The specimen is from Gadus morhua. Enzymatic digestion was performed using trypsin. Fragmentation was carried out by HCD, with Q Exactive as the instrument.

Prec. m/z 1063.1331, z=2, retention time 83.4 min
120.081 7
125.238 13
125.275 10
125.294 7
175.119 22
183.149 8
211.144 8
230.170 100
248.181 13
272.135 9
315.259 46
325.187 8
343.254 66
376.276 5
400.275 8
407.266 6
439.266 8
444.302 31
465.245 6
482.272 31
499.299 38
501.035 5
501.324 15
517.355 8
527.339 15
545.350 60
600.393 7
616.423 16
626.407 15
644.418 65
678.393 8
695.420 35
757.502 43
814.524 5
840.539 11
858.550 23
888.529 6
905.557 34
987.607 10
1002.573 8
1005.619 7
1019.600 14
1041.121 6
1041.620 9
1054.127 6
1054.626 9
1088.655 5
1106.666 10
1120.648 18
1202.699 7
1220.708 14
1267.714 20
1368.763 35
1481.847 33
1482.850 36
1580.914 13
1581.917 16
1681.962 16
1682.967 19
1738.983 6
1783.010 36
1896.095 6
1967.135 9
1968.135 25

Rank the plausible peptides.
- [TMT6plex]-ITTVITFTNPLPVPLNR | secure

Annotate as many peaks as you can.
{"cleaved tag": 230.170, "b1": 343.254, "b4": 644.418, "b3": 545.350, "a1": 315.259, "b5": 757.502, "y4": 499.299, "y13 M+1": 1482.850, "y16": 1783.010, "y6": 695.420, "y12": 1368.763, "y8": 905.557, "y13": 1481.847, "y4-17": 482.272, "b2": 444.302, "b6": 858.550, "y1": 175.119, "y11": 1267.714, "y15 M+1": 1682.967, "y10": 1120.648, "y15": 1681.962, "y14 M+1": 1581.917, "a4": 616.423, "b3-18": 527.339, "b4-18": 626.407, "y9": 1019.600, "b9": 1220.708, "y14": 1580.914, "b6-18": 840.539, "b8": 1106.666, "b7-18": 987.607, "parent-17(2+)": 1054.626, "y2-17": 272.135, "int NPL": 325.187, "int PL-28": 183.149, "int PL": 211.144, "y9-17": 1002.573, "a3": 517.355, "y6-17": 678.393, "b7": 1005.619, "immonium F": 120.081, "b9-18": 1202.699, "parent-18(2+)": 1054.127, "int PLPV": 407.266, "y8-17": 888.529, "b8-18": 1088.655}

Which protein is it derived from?
protein-glutamine gamma-glutamyltransferase (V9I305), residues 602 to 618 (other genes whose proteins hold it: 3).

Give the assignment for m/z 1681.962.
The ion at m/z 1681.962 is y15, corresponding to the last 15 residues (TVITFTNPLPVPLNR), charge 1+.